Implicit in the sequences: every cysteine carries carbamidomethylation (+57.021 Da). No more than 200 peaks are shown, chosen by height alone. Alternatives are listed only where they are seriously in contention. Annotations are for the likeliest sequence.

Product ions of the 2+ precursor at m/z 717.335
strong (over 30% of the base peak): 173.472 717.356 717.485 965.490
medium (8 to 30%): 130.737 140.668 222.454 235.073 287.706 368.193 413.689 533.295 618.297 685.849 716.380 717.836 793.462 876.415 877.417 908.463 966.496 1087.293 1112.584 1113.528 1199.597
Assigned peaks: 965.490 -> y9; 966.496 -> y9 M+1; 1112.584 -> y10; 533.295 -> y5; 1199.597 -> y11; 235.073 -> b2; 908.463 -> y8
Best match: M[+15.9949]SSFGDFIALSDK
Match confidence: 90%
Also possible: n/a
PTMs: oxidation on M1 | Formula: C63H96N14O22S | Theoretical neutral mass: 1432.6544 Da | Explained intensity: 28% | Precursor neutral mass: 1432.655 Da | Residues whose order the peaks leave open: M1-S2, D6-I8, A9-K13

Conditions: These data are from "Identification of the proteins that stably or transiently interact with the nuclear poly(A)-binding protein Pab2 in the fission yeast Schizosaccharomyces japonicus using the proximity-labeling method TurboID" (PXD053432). Sample source (organism): Schizosaccharomyces japonicus. Sample details: material: vegetative cells; genotype: Pab2-TurboID fusion; treatment: bait: Pab2-TurboID proximity labeling; extract: streptavidin enrichment of biotinylated proteins. Digested with trypsin. Mass spectrometer Orbitrap Fusion, fragmentation HCD.